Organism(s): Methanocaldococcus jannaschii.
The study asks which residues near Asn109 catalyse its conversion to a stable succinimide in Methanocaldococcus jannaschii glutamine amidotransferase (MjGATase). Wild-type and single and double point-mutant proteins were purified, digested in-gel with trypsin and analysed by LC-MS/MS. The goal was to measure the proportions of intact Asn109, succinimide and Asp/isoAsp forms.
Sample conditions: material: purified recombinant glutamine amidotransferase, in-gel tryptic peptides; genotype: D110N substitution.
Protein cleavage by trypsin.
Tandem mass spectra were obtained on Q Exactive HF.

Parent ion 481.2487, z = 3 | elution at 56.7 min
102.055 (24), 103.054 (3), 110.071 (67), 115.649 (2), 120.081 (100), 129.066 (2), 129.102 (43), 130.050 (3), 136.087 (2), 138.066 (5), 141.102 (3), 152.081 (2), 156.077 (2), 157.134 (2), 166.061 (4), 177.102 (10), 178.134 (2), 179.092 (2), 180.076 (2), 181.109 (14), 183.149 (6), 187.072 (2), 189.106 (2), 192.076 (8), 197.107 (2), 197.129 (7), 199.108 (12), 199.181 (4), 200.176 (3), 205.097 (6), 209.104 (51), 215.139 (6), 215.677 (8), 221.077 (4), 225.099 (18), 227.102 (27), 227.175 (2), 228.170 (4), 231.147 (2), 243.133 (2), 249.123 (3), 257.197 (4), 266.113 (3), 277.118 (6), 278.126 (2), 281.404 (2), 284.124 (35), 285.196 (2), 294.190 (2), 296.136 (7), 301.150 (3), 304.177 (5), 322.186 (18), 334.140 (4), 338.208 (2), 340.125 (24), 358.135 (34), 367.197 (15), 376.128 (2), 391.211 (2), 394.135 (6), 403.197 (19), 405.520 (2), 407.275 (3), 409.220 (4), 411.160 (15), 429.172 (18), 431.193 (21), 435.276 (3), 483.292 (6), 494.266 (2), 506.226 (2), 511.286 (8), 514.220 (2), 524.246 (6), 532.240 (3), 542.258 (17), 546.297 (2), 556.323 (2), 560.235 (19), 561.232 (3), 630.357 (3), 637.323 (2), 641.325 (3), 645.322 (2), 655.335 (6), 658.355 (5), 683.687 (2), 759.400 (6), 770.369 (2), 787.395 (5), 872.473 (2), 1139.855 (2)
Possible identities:
1. KVPEGFEILAHSD, 99%
Calculated mass: 1440.7249 Da
Precursor mass error: -0.4 ppm
Matched intensity: 56%
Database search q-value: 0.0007
Protein's organism: Methanocaldococcus jannaschii
Specificity: one end was not made by the enzyme
Order taken from the database: K1-V2, P3-G5, S12-D13
Peak identities: imm. F at 120.081 | imm. H at 110.071 | PEG internal at 284.124 | y3 at 358.135 | y3-H2O at 340.125 | imm. E at 102.055 | PEGF internal at 431.193 | PEGFE internal at 560.235 | LAH internal at 322.186 | y4 at 429.172 | y5 at 542.258 | y4-H2O at 411.160 | b5 at 511.286 | AHS internal at 296.136 | a5 at 483.292 | a7 at 759.400 | y5-H2O at 524.246 | y6 at 655.335 | b7 at 787.395 | b6 at 658.355 | y2 at 221.077 | b2 at 228.170 | LAHS internal at 409.220 | EGF internal at 334.140 | b6-NH3 at 641.325 | a6 at 630.357 | a2 at 200.176 | PEG-H2O internal at 266.113 | b7-NH3 at 770.369 | AHS-H2O internal at 278.126 | y6-H2O at 637.323